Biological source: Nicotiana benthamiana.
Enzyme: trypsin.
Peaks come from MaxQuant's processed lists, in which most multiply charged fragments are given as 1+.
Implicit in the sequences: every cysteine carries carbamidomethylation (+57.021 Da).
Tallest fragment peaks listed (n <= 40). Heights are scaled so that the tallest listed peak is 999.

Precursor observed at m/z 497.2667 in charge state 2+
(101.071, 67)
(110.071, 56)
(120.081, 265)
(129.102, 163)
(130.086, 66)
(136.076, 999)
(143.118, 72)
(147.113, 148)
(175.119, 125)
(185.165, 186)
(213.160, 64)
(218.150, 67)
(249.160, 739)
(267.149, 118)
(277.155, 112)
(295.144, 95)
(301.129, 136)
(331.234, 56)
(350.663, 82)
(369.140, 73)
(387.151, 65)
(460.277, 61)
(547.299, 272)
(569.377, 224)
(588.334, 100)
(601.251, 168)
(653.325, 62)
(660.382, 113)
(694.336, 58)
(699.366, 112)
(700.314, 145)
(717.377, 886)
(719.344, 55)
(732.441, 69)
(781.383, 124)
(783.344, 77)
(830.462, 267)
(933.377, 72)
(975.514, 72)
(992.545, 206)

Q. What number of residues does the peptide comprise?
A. Its length is 8 residues.

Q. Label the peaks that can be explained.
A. immonium Y = 136.076 | y6 = 717.377 | a2 = 249.160 | y7 = 830.462 | y1-H2O = 129.102 | y1 = 147.113 | y6-H2O = 699.366 | b2 = 277.155 | y5 = 588.334 | int(EQE-H2O) = 369.140 | y2 = 218.150 | immonium Q = 101.071 | y1-NH3 = 130.086 | int(EQE) = 387.151 | y4 = 460.277 | y3 = 331.234

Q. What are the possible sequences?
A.
#1 YIEQELAK (0.99)